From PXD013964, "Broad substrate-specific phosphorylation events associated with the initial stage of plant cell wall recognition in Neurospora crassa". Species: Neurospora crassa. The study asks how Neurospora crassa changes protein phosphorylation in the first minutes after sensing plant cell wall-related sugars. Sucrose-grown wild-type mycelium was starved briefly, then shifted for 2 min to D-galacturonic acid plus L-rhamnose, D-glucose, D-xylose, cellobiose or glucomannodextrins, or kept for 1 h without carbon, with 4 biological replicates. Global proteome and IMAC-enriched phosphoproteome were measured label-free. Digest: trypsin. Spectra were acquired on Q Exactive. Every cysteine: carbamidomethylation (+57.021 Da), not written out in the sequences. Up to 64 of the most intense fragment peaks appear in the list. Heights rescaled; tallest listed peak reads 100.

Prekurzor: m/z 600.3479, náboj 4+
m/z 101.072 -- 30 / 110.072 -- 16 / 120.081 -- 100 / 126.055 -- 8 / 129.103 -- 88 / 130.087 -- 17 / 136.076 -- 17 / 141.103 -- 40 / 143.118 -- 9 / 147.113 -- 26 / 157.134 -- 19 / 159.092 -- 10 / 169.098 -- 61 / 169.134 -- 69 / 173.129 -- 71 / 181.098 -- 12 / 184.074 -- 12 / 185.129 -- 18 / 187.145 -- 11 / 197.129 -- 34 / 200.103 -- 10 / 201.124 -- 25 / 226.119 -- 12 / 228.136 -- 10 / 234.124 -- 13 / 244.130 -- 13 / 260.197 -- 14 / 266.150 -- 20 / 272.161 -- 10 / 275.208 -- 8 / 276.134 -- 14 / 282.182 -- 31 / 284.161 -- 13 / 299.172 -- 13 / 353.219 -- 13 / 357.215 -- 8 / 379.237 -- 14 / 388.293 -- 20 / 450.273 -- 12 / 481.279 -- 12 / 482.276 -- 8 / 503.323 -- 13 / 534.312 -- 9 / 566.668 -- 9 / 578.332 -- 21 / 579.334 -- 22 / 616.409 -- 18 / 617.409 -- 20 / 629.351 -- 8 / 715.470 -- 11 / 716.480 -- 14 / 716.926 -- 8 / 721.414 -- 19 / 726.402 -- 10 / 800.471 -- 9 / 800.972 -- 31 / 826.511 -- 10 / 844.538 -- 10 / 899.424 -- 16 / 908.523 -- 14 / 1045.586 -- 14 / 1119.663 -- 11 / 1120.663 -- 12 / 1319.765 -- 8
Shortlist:
1) SLALNFPTLPSVIHSVVNAYKK | highly likely, 90%
Formula: C112H180N28O30
Theoretical neutral mass: 2397.3420 Da
Error: +8.5 ppm
Backbone bonds with an ion: 7 of 21
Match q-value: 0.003
Source protein: Large ribosomal subunit protein uL10 (p0, Q96TJ5)
Organism: Neurospora crassa
Precursor neutral mass: 2397.362 Da
Residues whose order the peaks leave open: S1-L2, L4-L9, P10-I13, S15-Y20
Assigned peaks:
m/z 101.072 -- 30 [none] / 110.072 -- 16 [imm H] / 120.081 -- 100 [imm F] / 126.055 -- 8 [none] / 129.103 -- 88 [y1-H2O] / 130.087 -- 17 [y1-NH3] / 136.076 -- 17 [imm Y] / 141.103 -- 40 [none] / 143.118 -- 9 [none] / 147.113 -- 26 [y1] / 157.134 -- 19 [none] / 159.092 -- 10 [none] / 169.098 -- 61 [none] / 169.134 -- 69 [none] / 173.129 -- 71 [a2] / 181.098 -- 12 [none] / 184.074 -- 12 [none] / 185.129 -- 18 [none] / 187.145 -- 11 [none] / 197.129 -- 34 [none] / 200.103 -- 10 [none] / 201.124 -- 25 [b2] / 226.119 -- 12 [none] / 228.136 -- 10 [none] / 234.124 -- 13 [none] / 244.130 -- 13 [none] / 260.197 -- 14 [none] / 266.150 -- 20 [int. PSV-H2O] / 272.161 -- 10 [b3] / 275.208 -- 8 [y2] / 276.134 -- 14 [none] / 282.182 -- 31 [none] / 284.161 -- 13 [int. PSV] / 299.172 -- 13 [int. ALN] / 353.219 -- 13 [none] / 357.215 -- 8 [none] / 379.237 -- 14 [none] / 388.293 -- 20 [none] / 450.273 -- 12 [none] / 481.279 -- 12 [y13^3] / 482.276 -- 8 [none] / 503.323 -- 13 [none] / 534.312 -- 9 [none] / 566.668 -- 9 [none] / 578.332 -- 21 [none] / 579.334 -- 22 [none] / 616.409 -- 18 [none] / 617.409 -- 20 [none] / 629.351 -- 8 [none] / 715.470 -- 11 [none] / 716.480 -- 14 [none] / 716.926 -- 8 [none] / 721.414 -- 19 [y13^2] / 726.402 -- 10 [none] / 800.471 -- 9 [none] / 800.972 -- 31 [none] / 826.511 -- 10 [none] / 844.538 -- 10 [none] / 899.424 -- 16 [none] / 908.523 -- 14 [y8] / 1045.586 -- 14 [y9] / 1119.663 -- 11 [none] / 1120.663 -- 12 [none] / 1319.765 -- 8 [none]